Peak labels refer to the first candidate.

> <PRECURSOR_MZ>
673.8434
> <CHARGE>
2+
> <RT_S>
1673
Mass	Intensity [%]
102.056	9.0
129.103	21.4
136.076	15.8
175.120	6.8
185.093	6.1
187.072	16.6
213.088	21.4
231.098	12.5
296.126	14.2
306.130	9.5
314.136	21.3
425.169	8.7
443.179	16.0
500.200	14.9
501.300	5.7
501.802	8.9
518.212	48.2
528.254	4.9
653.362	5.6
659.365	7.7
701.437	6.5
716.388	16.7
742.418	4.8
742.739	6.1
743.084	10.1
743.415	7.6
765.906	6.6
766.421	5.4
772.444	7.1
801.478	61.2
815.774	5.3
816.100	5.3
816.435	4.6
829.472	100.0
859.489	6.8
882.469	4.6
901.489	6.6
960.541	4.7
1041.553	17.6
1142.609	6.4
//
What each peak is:
| m/z | ion |
|---|---|
| 306.130 | y3+ +TEG |
| 518.212 | y5+ +PD |
| 659.365 | b6+ |
| 716.388 | b7+ +G |
| 829.472 | b8+ +I |
| 1041.553 | b10+ +PD |
| 1142.609 | b11+ +T |
| 187.072 | y2-H2O+ |
| 500.200 | y5-H2O+ |
| 801.478 | a8+ |
| 185.093 | int(PD-CO) |
| 213.088 | int(PD) |
| 231.098 | int(TE) |
| 296.126 | int(PDT-H2O) |
| 314.136 | int(PDT) |
| 443.179 | int(PDTE) |
| 102.056 | E immonium |
Peptide call: NAGRLFGIPDTEG
ID confidence: good
Calculated mass: 1345.6626 Da
Backbone bonds with an ion: 5 of 12
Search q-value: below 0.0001
Source protein: Tat-linked quality control protein TatD (DEACI_0506, A0A8S0WE54)
Protein positions: 246-258
Precursor neutral mass: 1345.672 Da
Residues the ladder does not order: N1-F6, P9-D10, E12-G13

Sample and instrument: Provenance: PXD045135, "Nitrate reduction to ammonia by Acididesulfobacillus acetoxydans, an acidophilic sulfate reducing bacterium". Sample species: Acididesulfobacillus acetoxydans. Conditions of this sample: strain: DSM 29876; material: cells; medium: anoxic basal medium with glycerol and yeast extract; time: mid-exponential phase; treatment: sulfate as electron acceptor (20 mM sulfate). The proteins underwent trypsin digestion. How were the spectra acquired? On Orbitrap Exploris 480, using HCD.